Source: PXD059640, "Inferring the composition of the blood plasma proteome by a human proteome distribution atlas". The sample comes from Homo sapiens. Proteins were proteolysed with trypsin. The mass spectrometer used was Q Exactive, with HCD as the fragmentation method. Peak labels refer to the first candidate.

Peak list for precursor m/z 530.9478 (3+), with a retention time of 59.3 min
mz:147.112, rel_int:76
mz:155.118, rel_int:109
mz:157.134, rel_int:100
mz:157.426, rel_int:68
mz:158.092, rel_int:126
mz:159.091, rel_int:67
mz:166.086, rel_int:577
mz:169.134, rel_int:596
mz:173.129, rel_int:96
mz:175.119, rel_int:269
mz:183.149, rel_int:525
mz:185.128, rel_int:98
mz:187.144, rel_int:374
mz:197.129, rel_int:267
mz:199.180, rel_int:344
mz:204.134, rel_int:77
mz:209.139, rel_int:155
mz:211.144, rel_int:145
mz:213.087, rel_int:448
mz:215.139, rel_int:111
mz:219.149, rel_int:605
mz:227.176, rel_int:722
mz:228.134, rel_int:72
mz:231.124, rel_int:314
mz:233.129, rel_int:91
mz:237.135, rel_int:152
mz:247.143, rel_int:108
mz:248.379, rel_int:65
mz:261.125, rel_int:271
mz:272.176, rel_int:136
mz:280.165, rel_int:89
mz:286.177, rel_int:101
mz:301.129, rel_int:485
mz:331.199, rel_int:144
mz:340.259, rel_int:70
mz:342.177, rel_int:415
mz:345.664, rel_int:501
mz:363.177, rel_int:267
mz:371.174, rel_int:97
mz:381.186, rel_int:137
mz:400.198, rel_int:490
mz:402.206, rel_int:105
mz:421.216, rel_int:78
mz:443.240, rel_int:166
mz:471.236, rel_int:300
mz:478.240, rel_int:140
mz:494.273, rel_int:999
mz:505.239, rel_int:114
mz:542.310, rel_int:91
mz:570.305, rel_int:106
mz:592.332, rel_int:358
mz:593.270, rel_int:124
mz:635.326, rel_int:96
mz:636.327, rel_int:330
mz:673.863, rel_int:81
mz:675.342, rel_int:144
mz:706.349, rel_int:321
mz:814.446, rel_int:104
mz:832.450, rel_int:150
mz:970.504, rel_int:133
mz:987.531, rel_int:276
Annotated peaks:
342.18	y3 +HVS
505.24	y4 +Y
675.34	y6 +AV
443.24	y8++ +PL
381.19	b3 +DKH
478.24	b4 +P
593.27	b5 +D
706.35	b6 +L
402.21	b7++ +P
987.53	b9 +LA
494.27	b9++
363.18	b3-H2O
970.50	b9-NH3
400.20	internal-VYH
471.24	internal-AVYH
Best match: DKHPDLPLAVYHVS (99%)
Mods: none
Molecular formula: C73H111N19O21
Error: +0.9 ppm
Matched intensity: 29%
Bonds covered: 9 of 13
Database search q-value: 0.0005
Source protein: Delta-aminolevulinic acid dehydratase (ALAD, P13716)
Location: 266-279
Protein's organism: Homo sapiens
Observed mass: 1589.822 Da
Cleavage: one end was not made by the enzyme
Residues whose order the peaks leave open: D1-H3, H12-S14